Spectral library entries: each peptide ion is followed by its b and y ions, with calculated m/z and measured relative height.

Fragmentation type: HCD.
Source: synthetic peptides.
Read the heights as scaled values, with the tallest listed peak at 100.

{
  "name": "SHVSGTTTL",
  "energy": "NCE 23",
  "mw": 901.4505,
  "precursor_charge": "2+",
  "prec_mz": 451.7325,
  "masses": [771.363,670.315,569.268,468.220,411.199,386.185,334.197,324.167,233.150,225.098,132.102],
  "heights": [77,65,32,7,11,7,7,21,90,18,100],
  "ann": ["b8","b7","b6","b5","b4","b8++","y3","b3","y2","b2","y1"]
}

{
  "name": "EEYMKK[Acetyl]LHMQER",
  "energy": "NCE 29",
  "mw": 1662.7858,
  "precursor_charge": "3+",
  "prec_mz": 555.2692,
  "masses": [1111.604,983.509,964.481,813.404,767.879,745.344,703.358,700.320,621.826,563.261,556.306,551.273,492.258,432.220,422.156,407.205,350.663,341.149,304.162,259.092,175.119],
  "heights": [2,12,2,19,11,5,100,31,67,40,74,2,37,14,3,3,18,11,2,23,13],
  "ann": ["y8","y7","b7","y6","y11++","b11++","y10++","y5","y9++","y4","y8++","b8++","y7++","y3","b3","y6++","y5++","b5++","y2","b2","y1"]
}

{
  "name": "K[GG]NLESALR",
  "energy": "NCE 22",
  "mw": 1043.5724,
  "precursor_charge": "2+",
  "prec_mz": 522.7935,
  "masses": [870.468,802.442,757.384,688.399,686.347,599.315,575.315,470.272,446.272,359.240,357.188,288.203,175.119],
  "heights": [17,26,7,100,7,22,65,32,42,11,35,10,21],
  "ann": ["b7","y7","b6","y6","b5","b4","y5","b3","y4","y3","b2","y2","y1"]
}

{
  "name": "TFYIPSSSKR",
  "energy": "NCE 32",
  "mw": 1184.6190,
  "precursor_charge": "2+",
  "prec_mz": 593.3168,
  "masses": [937.510,774.447,661.363,564.310,525.271,477.278,412.187,387.727,331.185,249.123,175.119],
  "heights": [24,14,100,3,1,1,31,2,11,42,10],
  "ann": ["y8","y7","y6","y5","b4","y4","b3","y7++","y6++","b2","y1"]
}

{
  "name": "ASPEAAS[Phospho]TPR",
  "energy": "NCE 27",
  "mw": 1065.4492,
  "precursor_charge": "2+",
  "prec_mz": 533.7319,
  "masses": [908.387,682.292,611.255,540.218,498.213,456.209,454.697,385.172,373.219,272.172,159.076],
  "heights": [5,6,2,1,5,2,100,1,1,2,3],
  "ann": ["y8","y6","y5","y4","y9++","b5","y8++","b4","y3","y2","b2"]
}

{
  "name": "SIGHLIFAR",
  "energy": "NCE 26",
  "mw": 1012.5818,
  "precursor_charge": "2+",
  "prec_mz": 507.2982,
  "masses": [839.477,813.473,768.440,756.452,621.372,619.393,508.288,506.309,463.782,407.240,395.204,393.224,378.729,258.145,246.156,201.123,175.119],
  "heights": [1,49,2,7,6,48,16,41,11,100,18,16,37,3,3,11,6],
  "ann": ["b8","y7","b7","y6","b6","y5","b5","y4","y8++","y7++","b4","y3","y6++","b3","y2","b2","y1"]
}

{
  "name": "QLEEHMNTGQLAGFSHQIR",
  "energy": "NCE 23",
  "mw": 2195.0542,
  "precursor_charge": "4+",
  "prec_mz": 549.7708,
  "masses": [915.480,844.442,780.391,714.871,690.006,657.849,652.311,640.353,609.297,607.325,584.756,578.815,566.283,553.320,514.785,458.243,422.725,343.526,242.150],
  "heights": [8,15,8,23,15,23,54,15,23,46,15,38,15,8,100,85,38,15,8],
  "ann": ["y8","y7","y14++","y13++","y18+++","y12++","y17+++","y5","y16+++","y11++","b10++","y10++","y15+++","y4","y9++","y8++","y7++","y9+++","b2"]
}

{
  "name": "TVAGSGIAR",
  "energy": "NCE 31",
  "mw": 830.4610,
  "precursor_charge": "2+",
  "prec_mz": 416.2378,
  "masses": [730.421,631.352,560.315,503.294,416.262,272.160,246.156,201.123,175.119],
  "heights": [2,100,20,4,5,1,2,20,6],
  "ann": ["y8","y7","y6","y5","y4","b3","y2","b2","y1"]
}

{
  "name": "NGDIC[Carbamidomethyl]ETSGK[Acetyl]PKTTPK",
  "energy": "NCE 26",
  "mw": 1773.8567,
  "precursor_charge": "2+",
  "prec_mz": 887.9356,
  "masses": [1531.706,1375.689,1215.658,1104.463,1086.615,985.568,898.536,830.914,744.890,688.348,671.409,446.261,400.183,345.213,287.099,244.166,172.072],
  "heights": [21,78,44,23,63,37,56,14,48,65,100,16,20,40,60,70,13],
  "ann": ["b14","y12","y11","b10","y10","y9","y8","y15++","y13++","y12++","y6","y4","b4","y3","b3","y2","b2"]
}

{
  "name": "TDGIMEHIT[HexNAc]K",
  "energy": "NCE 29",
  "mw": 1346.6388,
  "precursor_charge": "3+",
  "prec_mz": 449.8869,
  "masses": [897.413,784.329,387.187,274.103,217.082,147.113],
  "heights": [7,11,18,100,67,25],
  "ann": ["b8","b7","b4","b3","b2","y1"]
}

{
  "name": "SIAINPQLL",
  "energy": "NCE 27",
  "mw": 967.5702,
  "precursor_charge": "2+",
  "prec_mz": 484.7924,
  "masses": [837.483,768.461,724.399,245.186,201.123,132.102],
  "heights": [76,25,100,38,31,70],
  "ann": ["b8","y7","b7","y2","b2","y1"]
}

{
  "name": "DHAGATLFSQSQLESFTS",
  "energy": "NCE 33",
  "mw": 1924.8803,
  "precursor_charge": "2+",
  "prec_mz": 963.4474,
  "masses": [1485.697,1356.654,1243.570,1115.512,1028.480,900.421,813.389,678.831,666.321,622.289,558.259,553.237,514.743,452.189,450.714,441.198,381.152,354.166,324.130,253.093,207.098,106.050],
  "heights": [9,12,33,27,32,37,100,29,77,21,26,38,8,43,13,14,17,9,29,53,58,3],
  "ann": ["b14","b13","b12","b11","b10","b9","b8","b13++","b7","b12++","b11++","b6","b10++","b5","b9++","y4","b4","y3","b3","b2","y2","y1"]
}

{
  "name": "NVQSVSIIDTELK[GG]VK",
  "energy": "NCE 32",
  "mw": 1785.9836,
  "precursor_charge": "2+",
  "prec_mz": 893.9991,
  "masses": [1573.880,1445.821,1358.789,1259.721,1172.688,1059.604,946.520,831.493,730.446,615.310,601.403,488.319,429.209,342.177,246.181,214.119,147.113],
  "heights": [8,34,21,100,25,70,49,40,12,3,28,38,23,45,8,49,10],
  "ann": ["y13","y12","y11","y10","y9","y8","y7","y6","y5","b6","y4","y3","b4","b3","y2","b2","y1"]
}